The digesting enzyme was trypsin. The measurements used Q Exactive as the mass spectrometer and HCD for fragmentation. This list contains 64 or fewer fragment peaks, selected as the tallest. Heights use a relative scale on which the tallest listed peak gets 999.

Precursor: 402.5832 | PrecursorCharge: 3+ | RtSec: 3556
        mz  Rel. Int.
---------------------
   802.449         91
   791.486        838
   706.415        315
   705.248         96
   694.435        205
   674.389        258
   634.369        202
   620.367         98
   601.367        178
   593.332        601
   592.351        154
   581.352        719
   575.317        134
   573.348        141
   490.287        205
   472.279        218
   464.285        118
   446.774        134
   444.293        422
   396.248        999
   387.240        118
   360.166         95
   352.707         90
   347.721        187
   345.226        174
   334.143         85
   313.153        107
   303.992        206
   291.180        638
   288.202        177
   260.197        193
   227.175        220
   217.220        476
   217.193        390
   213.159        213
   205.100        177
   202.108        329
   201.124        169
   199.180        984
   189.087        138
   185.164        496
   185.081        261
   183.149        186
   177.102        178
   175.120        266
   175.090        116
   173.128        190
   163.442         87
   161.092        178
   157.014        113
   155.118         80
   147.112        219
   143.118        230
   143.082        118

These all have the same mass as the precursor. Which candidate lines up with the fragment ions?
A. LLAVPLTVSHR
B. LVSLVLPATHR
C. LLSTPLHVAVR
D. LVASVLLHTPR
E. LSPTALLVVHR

It's C: LLSTPLHVAVR. b and y ions with a match: 3 for A, 2 for B, 12 for C, 2 for D and 2 for E.

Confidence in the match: 0.99
Assignments:
  396.25 y(7)^2
  199.18 a(2)
  791.49 y(7)
  581.35 y(5)
  291.18 y(5)^2
  444.29 y(4)
  175.12 y(1)
  227.18 b(2)
  694.44 y(6)
  490.29 y(9)^2
  173.13 internal-LS-CO
  347.72 y(6)^2
  161.09 internal-ST-CO
  345.23 y(3)
  201.12 internal-LS
  189.09 internal-ST
  446.77 y(8)^2